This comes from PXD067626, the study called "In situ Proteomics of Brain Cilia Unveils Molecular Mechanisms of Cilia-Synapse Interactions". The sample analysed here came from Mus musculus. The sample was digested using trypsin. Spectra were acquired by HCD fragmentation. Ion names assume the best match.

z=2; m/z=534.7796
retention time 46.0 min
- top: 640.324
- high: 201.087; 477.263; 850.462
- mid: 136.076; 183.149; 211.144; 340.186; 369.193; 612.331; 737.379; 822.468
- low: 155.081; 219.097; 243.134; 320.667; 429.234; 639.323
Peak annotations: 640.324 b3, 201.087 y2-H2O, 477.263 b2, 850.462 b5, 822.468 a5, 136.076 Y immonium, 612.331 a3, 183.149 internal PL-CO, 340.186 internal PLE, 737.379 b4, 211.144 internal PL, 219.097 y2, 429.234 y4, 243.134 internal LE
Plausible peptides:
1. [TMTpro]-GDYPLEA - 95%
Elemental formula: C42[13C]7H74N8[15N]2O16 | Monoisotopic mass: 1067.5460 Da | Mass error: -1.2 ppm | Explained intensity: 96% | Cleavages seen: 4 of 6 | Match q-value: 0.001 | Stretches of unproven order: G1-D2, E6-A7